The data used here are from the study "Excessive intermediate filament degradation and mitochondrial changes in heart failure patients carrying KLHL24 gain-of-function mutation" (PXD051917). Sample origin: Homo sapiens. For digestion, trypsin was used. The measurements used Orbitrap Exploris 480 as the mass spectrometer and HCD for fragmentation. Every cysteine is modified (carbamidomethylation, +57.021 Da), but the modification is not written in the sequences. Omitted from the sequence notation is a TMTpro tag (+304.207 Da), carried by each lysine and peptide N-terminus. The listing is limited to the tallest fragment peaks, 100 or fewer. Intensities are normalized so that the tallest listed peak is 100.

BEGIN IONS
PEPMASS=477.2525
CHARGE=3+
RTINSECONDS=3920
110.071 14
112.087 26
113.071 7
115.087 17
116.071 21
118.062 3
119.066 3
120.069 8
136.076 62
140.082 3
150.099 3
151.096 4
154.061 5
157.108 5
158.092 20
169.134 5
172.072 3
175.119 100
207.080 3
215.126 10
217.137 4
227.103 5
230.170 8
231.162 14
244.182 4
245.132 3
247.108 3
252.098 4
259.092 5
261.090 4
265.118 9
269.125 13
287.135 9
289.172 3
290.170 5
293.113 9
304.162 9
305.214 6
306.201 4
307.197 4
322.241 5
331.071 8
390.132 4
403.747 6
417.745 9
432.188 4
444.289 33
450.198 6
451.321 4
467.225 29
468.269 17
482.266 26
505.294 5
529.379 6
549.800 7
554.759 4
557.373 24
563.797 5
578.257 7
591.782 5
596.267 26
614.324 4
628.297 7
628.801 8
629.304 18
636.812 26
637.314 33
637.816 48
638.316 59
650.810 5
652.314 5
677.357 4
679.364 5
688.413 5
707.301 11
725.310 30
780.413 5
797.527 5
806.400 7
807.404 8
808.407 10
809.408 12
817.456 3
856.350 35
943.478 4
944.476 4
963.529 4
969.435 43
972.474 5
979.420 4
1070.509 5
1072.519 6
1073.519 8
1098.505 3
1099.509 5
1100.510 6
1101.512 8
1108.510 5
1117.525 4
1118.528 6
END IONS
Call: RLMEEYER (prob. 0.99)
Modified residues: only the fixed ones | Formula: C55[13C]7H101N15[15N]2O19S | Monoisotopic mass: 1428.7356 Da | Precursor error: +0.1 ppm | Cleavages seen: 7 of 7 | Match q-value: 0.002 | Protein match: Alpha-actinin-2 (ACTN2, P35609) | Termini: one end was not made by the enzyme | Order not fixed by the main ion series: none
Explained peaks:
m/z 175.119: y1
m/z 304.162: y2
m/z 467.225: y3
m/z 596.267: y4
m/z 725.310: y5
m/z 856.350: y6
m/z 969.435: y7
m/z 231.162: b1(2+)
m/z 417.745: b4(2+)
m/z 963.529: b5
m/z 482.266: b5(2+)
m/z 563.797: b6(2+)
m/z 157.108: y1-H2O
m/z 158.092: y1-NH3
m/z 287.135: y2-NH3
m/z 450.198: y3-NH3
m/z 578.257: y4-H2O
m/z 707.301: y5-H2O
m/z 557.373: b2-NH3
m/z 688.413: b3-NH3
m/z 817.456: b4-NH3
m/z 217.137: internal LM-CO
m/z 245.132: internal LM
m/z 259.092: internal EE
m/z 261.090: internal ME
m/z 265.118: internal EY-CO
m/z 293.113: internal EY
m/z 390.132: internal MEE
m/z 112.087: imm. R-NH3
m/z 136.076: imm. Y
m/z 305.214: cleaved tag